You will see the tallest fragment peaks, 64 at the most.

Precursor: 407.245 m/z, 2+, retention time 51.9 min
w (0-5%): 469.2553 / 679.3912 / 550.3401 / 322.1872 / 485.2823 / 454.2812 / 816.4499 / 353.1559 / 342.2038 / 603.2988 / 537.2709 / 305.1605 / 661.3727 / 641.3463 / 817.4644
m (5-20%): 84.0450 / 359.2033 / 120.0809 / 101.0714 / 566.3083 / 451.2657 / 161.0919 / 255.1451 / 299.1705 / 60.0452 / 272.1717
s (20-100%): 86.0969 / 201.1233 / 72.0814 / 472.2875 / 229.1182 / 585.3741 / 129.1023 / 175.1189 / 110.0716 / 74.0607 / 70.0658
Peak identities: 175.1189 = y1 +R; 272.1717 = y2 +P; 359.2033 = y3 +S; 472.2875 = y4 +L; 585.3741 = y5 +I; 229.1182 = b2 +DL; 342.2038 = b3 +I; 255.1451 = y2-NH3; 454.2812 = y4-H2O; 201.1233 = a2; 60.0452 = imm(S); 70.0658 = imm(P); 86.0969 = imm(L/I)
Putative peptide: DLILSPR (prob. 99%)
Mods: none; Monoisotopic mass: 812.4756 Da; Cleavages seen: 5 of 6; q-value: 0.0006; Taxon: Mus musculus; Neutral mass: 812.475 Da
Looks chimeric with: TSGVLSQHHLPFFR (4+, m/z 407.22): 322.1872 = y2; 469.2553 = y3; 566.3083 = y4; 679.3912 = y5; 816.4499 = y6

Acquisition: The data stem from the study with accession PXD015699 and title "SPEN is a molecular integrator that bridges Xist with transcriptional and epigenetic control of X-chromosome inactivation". The material is from Mus musculus. The sample: material: nuclear extract; extract: GFP-trap immunoprecipitate. Protease: trypsin. Spectra were acquired by HCD fragmentation; the instrument was Q Exactive HF-X.